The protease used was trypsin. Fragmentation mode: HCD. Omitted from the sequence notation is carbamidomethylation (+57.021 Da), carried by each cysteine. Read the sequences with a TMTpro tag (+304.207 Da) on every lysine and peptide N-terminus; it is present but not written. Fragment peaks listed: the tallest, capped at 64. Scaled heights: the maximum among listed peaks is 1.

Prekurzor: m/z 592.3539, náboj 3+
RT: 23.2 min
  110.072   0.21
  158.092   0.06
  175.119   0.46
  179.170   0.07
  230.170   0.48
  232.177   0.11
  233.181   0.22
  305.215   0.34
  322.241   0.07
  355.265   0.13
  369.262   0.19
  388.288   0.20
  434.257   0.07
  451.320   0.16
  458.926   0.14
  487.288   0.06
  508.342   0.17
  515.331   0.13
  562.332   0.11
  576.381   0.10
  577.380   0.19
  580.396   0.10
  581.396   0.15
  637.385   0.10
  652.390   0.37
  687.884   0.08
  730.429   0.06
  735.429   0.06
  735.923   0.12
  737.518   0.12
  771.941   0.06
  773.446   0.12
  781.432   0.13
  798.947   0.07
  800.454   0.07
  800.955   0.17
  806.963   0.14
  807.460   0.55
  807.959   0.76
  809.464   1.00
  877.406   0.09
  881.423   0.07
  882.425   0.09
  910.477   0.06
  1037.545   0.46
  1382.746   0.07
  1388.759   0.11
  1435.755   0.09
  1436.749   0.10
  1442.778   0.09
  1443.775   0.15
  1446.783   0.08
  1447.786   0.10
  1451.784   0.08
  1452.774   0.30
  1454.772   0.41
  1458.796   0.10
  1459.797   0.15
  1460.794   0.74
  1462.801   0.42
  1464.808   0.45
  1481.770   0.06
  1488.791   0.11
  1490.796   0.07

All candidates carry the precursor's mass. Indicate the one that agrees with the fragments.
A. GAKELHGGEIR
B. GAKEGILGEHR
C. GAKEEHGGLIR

The answer is C, GAKEEHGGLIR. Per candidate, the matched b and y ions number 4 for A, 4 for B and 7 for C.

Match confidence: 99%
Annotation: 175.119 is y1, 515.331 is y5, 652.390 is y6, 781.432 is y7, 910.477 is y8, 562.332 is b5^2, 687.884 is b8^2, 158.092 is y1-NH3, 735.429 is b9-H2O^2, 110.072 is imm H, 305.215 is cleaved tag